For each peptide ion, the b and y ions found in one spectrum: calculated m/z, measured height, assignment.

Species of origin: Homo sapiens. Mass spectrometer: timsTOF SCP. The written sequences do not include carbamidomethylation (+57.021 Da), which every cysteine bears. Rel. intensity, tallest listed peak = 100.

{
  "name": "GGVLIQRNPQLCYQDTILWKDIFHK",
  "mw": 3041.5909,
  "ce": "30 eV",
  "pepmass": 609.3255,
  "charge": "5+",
  "ions": [[284.172,63,"y2"],[327.203,49,"b4"],[419.748,89,"b8^2"],[440.287,72,"b5"],[487.266,100,"y7^2"],[543.808,57,"y8^2"],[650.874,72,"y10^2"],[659.351,46,"y5"],[708.388,76,"y11^2"],[787.446,38,"y6"],[838.489,41,"b8"],[933.964,53,"y14^2"],[973.525,22,"y7"],[1086.609,39,"y8"]]
}

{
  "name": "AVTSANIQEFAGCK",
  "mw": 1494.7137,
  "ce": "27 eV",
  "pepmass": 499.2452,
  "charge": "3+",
  "ions": [[272.160,51,"b3"],[364.165,64,"y3"],[430.230,56,"b5"],[435.202,58,"y4"],[476.731,92,"y8^2"],[544.273,34,"b6"],[582.270,38,"y5"],[711.313,34,"y6"],[839.372,100,"y7"]]
}

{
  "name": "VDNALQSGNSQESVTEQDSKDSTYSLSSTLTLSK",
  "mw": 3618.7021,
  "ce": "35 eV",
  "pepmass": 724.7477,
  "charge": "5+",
  "ions": [[347.229,100,"y3"],[400.183,27,"b4"],[448.277,34,"y4"],[513.267,54,"b5"],[641.325,25,"b6"],[662.408,29,"y6"],[728.357,29,"b7"],[749.440,71,"y7"],[785.379,29,"b8"],[836.472,29,"y8"],[949.556,16,"y9"]]
}

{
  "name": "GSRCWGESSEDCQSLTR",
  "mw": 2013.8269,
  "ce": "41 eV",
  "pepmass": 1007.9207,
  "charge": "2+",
  "ions": [[764.372,45,"y6"],[833.336,16,"b7"],[879.399,35,"y7"],[1007.400,6,"b9"],[1008.441,100,"y8"],[1182.505,17,"y10"],[1311.548,22,"y11"],[1554.649,28,"y13"]]
}

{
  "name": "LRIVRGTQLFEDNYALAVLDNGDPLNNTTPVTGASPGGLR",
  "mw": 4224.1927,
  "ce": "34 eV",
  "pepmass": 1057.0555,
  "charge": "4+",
  "ions": [[499.299,35,"y5"],[506.283,83,"y11^2"],[556.807,83,"y12^2"],[586.331,56,"y6"],[657.368,58,"y7"],[657.388,100,"b11^2"],[714.389,46,"y8"],[815.437,22,"y9"],[914.505,36,"y10"],[1011.558,67,"y11"]]
}

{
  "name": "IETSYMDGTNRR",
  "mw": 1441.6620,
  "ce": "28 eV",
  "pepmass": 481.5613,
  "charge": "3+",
  "ions": [[302.170,78,"y5^2"],[425.203,61,"y7^2"],[506.735,64,"y8^2"],[550.251,67,"y9^2"],[600.775,91,"y10^2"],[603.332,55,"y5"],[665.296,100,"y11^2"]]
}

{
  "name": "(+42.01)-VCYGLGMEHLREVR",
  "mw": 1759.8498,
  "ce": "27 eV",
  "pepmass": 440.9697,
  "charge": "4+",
  "ions": [[274.187,68,"y2"],[280.169,100,"y4^2"],[403.230,8,"y3"],[405.241,80,"y6^2"],[469.762,78,"y7^2"],[559.331,17,"y4"],[563.793,59,"y9^2"],[648.846,76,"y11^2"]]
}

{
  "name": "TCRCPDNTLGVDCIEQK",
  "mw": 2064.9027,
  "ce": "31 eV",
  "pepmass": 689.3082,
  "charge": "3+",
  "ions": [[396.681,85,"y6^2"],[404.214,37,"y3"],[418.187,59,"b3"],[452.674,59,"b7^2"],[503.197,93,"b8^2"],[578.217,22,"b4"],[637.784,61,"b11^2"],[677.329,45,"y5"],[790.297,52,"b6"],[792.356,57,"y6"],[891.424,48,"y7"],[904.340,55,"b7"],[948.445,100,"y8"],[1061.530,56,"y9"],[1118.472,55,"b9"]]
}

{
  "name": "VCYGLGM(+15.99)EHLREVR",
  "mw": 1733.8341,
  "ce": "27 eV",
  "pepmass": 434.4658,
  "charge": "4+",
  "ions": [[260.106,17,"b2"],[274.187,44,"y2"],[280.169,11,"y4^2"],[336.711,16,"y5^2"],[403.230,15,"y3"],[405.241,41,"y6^2"],[423.170,9,"b3"],[469.762,41,"y7^2"],[480.191,9,"b4"],[532.220,6,"b9^2"],[543.280,32,"y8^2"],[559.331,16,"y4"],[571.790,100,"y9^2"],[593.275,3,"b5"],[628.332,28,"y10^2"],[650.297,5,"b6"],[656.843,94,"y11^2"],[666.813,3,"b11^2"],[672.415,3,"y5"],[738.375,26,"y12^2"],[809.474,6,"y6"],[926.375,4,"b8"],[938.517,4,"y7"]]
}

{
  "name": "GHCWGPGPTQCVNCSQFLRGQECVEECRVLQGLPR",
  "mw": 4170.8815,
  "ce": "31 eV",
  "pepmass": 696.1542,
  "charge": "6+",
  "ions": [[355.118,59,"b3"],[539.730,72,"b10^2"],[549.814,79,"y9^2"],[570.336,64,"y5"],[598.219,56,"b5"],[614.335,100,"y10^2"],[619.745,83,"b11^2"],[678.856,98,"y11^2"],[728.390,48,"y12^2"],[752.293,66,"b7"]]
}